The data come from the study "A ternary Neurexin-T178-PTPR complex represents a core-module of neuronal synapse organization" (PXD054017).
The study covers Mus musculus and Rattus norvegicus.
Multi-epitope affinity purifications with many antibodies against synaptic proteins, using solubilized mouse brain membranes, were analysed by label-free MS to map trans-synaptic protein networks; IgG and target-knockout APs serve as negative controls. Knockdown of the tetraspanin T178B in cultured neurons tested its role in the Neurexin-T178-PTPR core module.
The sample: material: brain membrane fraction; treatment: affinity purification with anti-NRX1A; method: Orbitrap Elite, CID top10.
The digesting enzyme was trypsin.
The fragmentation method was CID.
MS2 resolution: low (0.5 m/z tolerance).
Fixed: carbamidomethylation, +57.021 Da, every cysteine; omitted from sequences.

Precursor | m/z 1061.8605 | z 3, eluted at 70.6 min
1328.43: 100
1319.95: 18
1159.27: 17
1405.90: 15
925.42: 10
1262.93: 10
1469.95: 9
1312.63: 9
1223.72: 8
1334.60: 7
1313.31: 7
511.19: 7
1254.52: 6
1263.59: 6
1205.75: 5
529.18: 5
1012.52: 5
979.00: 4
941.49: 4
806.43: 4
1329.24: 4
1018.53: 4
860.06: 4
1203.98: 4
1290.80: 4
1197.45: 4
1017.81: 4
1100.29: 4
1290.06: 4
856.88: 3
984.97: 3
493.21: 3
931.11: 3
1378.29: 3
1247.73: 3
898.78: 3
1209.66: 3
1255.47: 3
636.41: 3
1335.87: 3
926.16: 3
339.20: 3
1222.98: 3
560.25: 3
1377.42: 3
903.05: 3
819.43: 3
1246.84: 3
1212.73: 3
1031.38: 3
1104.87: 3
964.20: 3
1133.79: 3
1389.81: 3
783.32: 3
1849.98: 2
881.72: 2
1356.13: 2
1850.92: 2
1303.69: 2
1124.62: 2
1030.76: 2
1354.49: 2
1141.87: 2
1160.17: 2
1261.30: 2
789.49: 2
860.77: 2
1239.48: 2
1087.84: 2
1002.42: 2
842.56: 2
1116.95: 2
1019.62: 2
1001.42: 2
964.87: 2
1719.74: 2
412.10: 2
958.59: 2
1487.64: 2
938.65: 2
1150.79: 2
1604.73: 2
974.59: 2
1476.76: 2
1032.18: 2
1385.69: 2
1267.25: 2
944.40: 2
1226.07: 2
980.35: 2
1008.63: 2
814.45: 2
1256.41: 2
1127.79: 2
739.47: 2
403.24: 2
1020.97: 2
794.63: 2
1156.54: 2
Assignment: SGSPTVPIKPPCIPN(deam)GKENFSGGTSLWQNI - 0.90
Formula: C141H219N37O45S
Precursor mass error: -3.4 ppm
Bond coverage: 11 of 29
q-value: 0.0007
Observed mass: 3182.560 Da
Fragment annotation: 560.25 (y4), 1209.66 (y11), 819.43 (y15^2), 1849.98 (y17 +PN(deam)), 925.42 (y17^2), 1159.27 (y21^2), 1328.43 (y24^2 +PIK), 529.18 (b6), 1334.60 (b13), 931.11 (b18^2), 1133.79 (b22^2), 1212.73 (b24^2 +GT), 1312.63 (b26^2 +SL), 1405.90 (b27^2 +W), 1469.95 (b28^2 +Q), 1319.95 (y24-NH3^2), 511.19 (b6-H2O), 1850.92 (y17+i)